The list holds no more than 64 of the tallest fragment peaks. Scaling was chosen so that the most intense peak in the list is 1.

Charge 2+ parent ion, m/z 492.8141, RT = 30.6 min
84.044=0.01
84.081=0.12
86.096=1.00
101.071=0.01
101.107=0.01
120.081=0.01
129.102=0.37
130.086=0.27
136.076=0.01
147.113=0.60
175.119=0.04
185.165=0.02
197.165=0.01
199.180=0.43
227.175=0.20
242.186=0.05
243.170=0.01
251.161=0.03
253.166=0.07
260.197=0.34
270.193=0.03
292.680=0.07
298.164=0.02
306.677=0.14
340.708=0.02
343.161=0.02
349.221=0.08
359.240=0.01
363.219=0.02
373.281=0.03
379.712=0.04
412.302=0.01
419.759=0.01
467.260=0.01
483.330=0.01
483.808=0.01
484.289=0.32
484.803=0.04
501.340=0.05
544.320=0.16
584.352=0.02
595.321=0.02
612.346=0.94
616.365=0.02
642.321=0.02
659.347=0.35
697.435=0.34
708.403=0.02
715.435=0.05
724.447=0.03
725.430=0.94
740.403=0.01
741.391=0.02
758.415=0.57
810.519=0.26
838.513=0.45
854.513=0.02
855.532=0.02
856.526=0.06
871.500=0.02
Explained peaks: y1 +K at 147.113, y2 +L at 260.197, y3 +I at 373.281, y4 +Q at 501.340, y5 +D at 616.365, y6 +V at 715.435, b2 +LR at 270.193, b4 +VD at 484.289, b5 +Q at 612.346, b5++ at 306.677, b6 +I at 725.430, b6++ at 363.219, b7 +L at 838.513, b7++ at 419.759, y1-H2O at 129.102, y1-NH3 at 130.086, y2-H2O at 242.186, y2-NH3 at 243.170, y4-H2O at 483.330, y7-NH3 at 854.513, b2-NH3 at 253.166, b4-NH3 at 467.260, b5-NH3 at 595.321, b5-NH3++ at 298.164, b6-NH3 at 708.403, a5 at 584.352, a6 at 697.435, a7 at 810.519, precursor-H2O++ at 483.808, internal IL-CO at 199.180, internal IL at 227.175, internal VDQ at 343.161, imm. Q-NH3 at 84.044, imm. K-NH3 at 84.081, imm. L/I at 86.096, imm. Q at 101.071, imm. K at 101.107
Best candidate: LRVDQILK
Probability: 0.99
Runners-up: n/a
Chemical formula: C44H81N13O12; Mass error: +0.9 ppm; Intensity explained: 81%; Measured neutral mass: 983.614 Da

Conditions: The sample was obtained from Prevotella intermedia ATCC 25611 = DSM 20706. Enzyme used for proteolysis: trypsin. Instrument used: Orbitrap Fusion Lumos.